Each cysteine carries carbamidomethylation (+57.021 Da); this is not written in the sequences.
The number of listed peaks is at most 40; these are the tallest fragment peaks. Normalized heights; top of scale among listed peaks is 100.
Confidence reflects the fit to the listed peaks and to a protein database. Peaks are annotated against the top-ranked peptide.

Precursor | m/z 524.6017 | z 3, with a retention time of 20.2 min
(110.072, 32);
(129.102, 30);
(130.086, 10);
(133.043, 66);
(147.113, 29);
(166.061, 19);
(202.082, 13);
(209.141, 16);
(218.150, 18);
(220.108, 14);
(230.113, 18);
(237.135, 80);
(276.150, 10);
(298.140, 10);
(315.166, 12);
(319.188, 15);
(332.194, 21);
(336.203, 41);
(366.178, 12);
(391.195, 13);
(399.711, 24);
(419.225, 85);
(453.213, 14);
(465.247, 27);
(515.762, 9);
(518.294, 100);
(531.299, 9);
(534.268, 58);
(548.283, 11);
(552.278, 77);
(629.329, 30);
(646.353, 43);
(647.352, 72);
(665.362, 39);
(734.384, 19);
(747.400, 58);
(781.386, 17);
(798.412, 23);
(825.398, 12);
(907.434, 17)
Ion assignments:
| m/z | ion |
|---|---|
| 110.07 | Imm-H |
| 129.10 | y1-H2O |
| 130.09 | y1-NH3 |
| 133.04 | Imm-C(cam) |
| 147.11 | y1 |
| 202.08 | int SN |
| 209.14 | a2 |
| 218.15 | y2 |
| 230.11 | int TQ |
| 237.14 | b2 |
| 315.17 | y3-NH3 |
| 332.19 | y3 |
| 336.20 | b3 |
| 366.18 | int HVE |
| 419.23 | y4 |
| 453.21 | int HVES |
| 465.25 | b4 |
| 518.29 | y5 |
| 534.27 | b5-H2O |
| 552.28 | b5 |
| 629.33 | y6-NH3 |
| 646.35 | y6 |
| 647.35 | b6-H2O |
| 665.36 | b6 |
| 747.40 | y7 |
| 825.40 | b7 |
| 907.43 | y8 |
Match: VHVESICTQVSNAK, 99%
Chemical formula: C65H110N20O23S
Monoisotopic mass: 1570.7773 Da
Error: +3.8 ppm
Intensity explained: 84%
From protein: Oxidoreductase, NAD-binding domain protein (ANACAC_02141, B0MFP2)
Location: 15-28
Measured neutral mass: 1570.783 Da

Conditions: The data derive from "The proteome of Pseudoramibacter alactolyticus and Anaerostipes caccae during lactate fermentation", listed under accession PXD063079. Organisms in this study: Anaerostipes caccae and Pseudoramibacter alactolyticus. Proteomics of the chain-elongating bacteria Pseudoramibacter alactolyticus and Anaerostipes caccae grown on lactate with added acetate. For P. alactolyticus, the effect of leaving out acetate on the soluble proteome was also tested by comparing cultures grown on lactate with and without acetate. Protein cleavage by trypsin. Instrument = Q Exactive; fragmentation = HCD.